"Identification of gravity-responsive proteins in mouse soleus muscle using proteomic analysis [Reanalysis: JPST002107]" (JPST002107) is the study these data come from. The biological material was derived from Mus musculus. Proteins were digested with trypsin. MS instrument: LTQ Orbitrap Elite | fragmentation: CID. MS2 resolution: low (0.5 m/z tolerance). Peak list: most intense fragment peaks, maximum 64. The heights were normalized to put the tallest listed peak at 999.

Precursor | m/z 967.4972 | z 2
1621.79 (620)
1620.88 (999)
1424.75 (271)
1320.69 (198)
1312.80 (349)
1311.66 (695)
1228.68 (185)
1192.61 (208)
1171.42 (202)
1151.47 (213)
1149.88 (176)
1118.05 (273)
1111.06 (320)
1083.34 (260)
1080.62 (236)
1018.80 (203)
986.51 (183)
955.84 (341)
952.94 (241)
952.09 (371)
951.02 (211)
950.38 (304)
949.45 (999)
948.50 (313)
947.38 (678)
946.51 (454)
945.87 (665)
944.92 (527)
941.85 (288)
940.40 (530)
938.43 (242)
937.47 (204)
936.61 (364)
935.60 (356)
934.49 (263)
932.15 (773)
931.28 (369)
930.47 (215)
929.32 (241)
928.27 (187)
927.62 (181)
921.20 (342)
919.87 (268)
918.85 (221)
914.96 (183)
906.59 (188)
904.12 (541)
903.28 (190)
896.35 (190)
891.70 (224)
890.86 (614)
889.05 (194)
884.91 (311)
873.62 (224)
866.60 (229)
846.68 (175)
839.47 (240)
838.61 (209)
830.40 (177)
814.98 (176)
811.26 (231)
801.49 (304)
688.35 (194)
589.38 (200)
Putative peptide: AGK(cam)PVIC(cam)ATQMLESMIK
Reliability: tentative, 55%
Not ruled out: (cam)-AGKPVIC(cam)ATQMLESMIK, speculative, 15%
The fragments leave the site open.
Neutral mass: 1932.980 Da
Peak labels for the leading candidate: y5-18 589.38, y14^2+ 811.26, y16^2+ 932.15, b9-17 938.43, y9 1080.62, y10 1151.47, y11 1311.66, y11 13C 1312.80, y12 1424.75, y14 1620.88, y14 13C 1621.79